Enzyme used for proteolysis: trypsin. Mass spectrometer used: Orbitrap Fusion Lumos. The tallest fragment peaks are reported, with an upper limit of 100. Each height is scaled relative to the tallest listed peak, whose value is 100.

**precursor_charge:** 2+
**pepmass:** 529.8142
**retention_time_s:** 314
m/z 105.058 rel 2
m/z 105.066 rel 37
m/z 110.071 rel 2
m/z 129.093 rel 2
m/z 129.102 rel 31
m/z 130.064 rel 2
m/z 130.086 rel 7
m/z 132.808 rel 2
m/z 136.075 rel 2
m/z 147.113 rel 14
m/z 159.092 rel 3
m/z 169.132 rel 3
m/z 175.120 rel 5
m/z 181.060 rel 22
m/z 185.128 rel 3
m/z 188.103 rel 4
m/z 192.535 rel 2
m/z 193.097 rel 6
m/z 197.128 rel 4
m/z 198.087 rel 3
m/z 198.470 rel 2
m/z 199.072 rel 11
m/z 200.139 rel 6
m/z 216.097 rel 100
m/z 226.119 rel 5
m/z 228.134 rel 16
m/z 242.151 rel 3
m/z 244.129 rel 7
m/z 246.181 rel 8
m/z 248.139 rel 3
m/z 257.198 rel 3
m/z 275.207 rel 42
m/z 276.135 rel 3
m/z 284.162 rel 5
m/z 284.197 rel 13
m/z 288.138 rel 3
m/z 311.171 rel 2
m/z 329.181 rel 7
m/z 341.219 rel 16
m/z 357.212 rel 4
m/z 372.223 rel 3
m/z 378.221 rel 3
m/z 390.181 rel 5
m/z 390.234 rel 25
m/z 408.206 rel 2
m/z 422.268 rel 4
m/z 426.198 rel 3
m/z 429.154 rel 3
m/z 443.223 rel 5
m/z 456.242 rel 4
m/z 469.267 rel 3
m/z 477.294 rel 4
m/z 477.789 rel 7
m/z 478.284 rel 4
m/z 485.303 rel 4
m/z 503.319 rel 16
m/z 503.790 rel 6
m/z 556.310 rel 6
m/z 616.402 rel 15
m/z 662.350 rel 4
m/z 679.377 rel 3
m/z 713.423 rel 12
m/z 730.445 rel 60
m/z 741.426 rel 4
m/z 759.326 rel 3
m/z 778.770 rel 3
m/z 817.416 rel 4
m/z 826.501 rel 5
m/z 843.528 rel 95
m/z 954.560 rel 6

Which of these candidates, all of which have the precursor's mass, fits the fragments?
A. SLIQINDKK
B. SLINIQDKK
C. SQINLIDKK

C, i.e. SQINLIDKK.

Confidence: near certain, 99%
Fragment ions: 147.113 y1 +K, 275.207 y2 +K, 390.234 y3 +D, 503.319 y4 +I, 616.402 y5 +L, 730.445 y6 +N, 843.528 y7 +I, 422.268 y7++, 216.097 b2 +SQ, 329.181 b3 +I, 443.223 b4 +N, 556.310 b5 +L, 129.102 y1-H2O, 130.086 y1-NH3, 257.198 y2-H2O, 372.223 y3-H2O, 485.303 y4-H2O, 713.423 y6-NH3, 357.212 y6-NH3++, 826.501 y7-NH3, 954.560 y8-NH3, 477.294 y8-H2O++, 477.789 y8-NH3++, 198.087 b2-H2O, 199.072 b2-NH3, 311.171 b3-H2O, 426.198 b4-NH3, 188.103 a2, 200.139 IN-CO internal, 228.134 IN internal, 242.151 QI internal, 244.129 DK internal, 341.219 INL internal, 456.242 NLID internal